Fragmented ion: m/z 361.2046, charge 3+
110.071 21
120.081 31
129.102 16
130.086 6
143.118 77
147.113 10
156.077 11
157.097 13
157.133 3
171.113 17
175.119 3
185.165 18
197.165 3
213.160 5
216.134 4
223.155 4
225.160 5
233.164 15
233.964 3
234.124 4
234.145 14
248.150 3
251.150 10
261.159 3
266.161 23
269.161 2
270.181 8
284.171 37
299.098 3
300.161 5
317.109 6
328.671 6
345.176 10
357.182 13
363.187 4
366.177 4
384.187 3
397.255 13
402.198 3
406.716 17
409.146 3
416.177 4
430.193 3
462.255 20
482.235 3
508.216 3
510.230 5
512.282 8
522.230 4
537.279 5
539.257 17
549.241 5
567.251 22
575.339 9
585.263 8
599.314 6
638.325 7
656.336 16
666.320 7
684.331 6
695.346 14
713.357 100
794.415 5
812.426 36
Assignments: 110.071 [imm. H]; 129.102 [a2]; 130.086 [y1-17]; 143.118 [int(GI-28)]; 147.113 [y1]; 157.097 [b2]; 171.113 [int(GI)]; 185.165 [int(IV-28)]; 213.160 [int(IV)]; 223.155 [int(LH-28)]; 251.150 [int(LH)]; 266.161 [y2-18]; 270.181 [b3]; 284.171 [y2]; 300.161 [y5^2]; 317.109 [int(GGSD)]; 328.671 [y6^2]; 357.182 [y7^2]; 366.177 [int(DLH)]; 397.255 [y3]; 406.716 [y8^2]; 512.282 [y4]; 599.314 [y5]; 638.325 [y6-18]; 656.336 [y6]; 695.346 [y7-18]; 713.357 [y7]; 794.415 [y8-18]; 812.426 [y8]
Proposed peptide: VGIVGGSDLHK
Conf.: confident, 99%
Modified residues: none | Molecular formula: C47H80N14O15 | Theoretical neutral mass: 1080.5928 Da | Source protein: Phosphomannomutase (CHLRE_14g626900v5, A0A2K3CYC9) | Location: 40-50 | Taxon: Chlamydomonas reinhardtii | Order not shown by the fragments: V1-G2

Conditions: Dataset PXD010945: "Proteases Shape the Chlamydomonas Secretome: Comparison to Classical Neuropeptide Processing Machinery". The sample was prepared from Chlamydomonas reinhardtii. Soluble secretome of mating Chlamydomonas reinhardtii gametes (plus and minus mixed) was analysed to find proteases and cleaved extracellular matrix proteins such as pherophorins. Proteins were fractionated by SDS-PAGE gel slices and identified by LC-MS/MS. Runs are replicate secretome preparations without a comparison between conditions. Recorded for this sample: material: soluble secretome of mating gametes; extract: SDS-PAGE gel slice, tryptic digest. Digested with trypsin. Recorded on Orbitrap Fusion.